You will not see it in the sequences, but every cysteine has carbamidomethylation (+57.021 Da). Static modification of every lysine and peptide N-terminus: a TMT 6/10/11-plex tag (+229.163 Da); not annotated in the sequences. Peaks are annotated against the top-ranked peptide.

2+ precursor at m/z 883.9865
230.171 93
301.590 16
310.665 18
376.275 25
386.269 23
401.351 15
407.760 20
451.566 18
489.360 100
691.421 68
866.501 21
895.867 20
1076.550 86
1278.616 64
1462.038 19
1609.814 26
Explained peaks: y1 376.275 | y2 489.360 | y4 691.421 | b1 386.269 | b8 1076.550 | b10 1278.616 | whole tag 230.171
Likeliest peptide: RSQTSTADSDLK [0.90]
Mods: only the fixed ones
Molecular formula: C67[13C]8H129N19[15N]2O27
Theoretical neutral mass: 1765.9576 Da
Bond coverage: 4 of 11
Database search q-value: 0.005
Species: Homo sapiens
Precursor neutral mass: 1765.958 Da
Order not fixed by the main ion series: S2-D8, S9-D10

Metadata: The sample derives from Homo sapiens. Conditions of this sample: material: lysate mix of HEK293, K-562, HepG2 cells and placenta; method: kinobeads pull-down, TMT labelled. Proteins were digested with trypsin.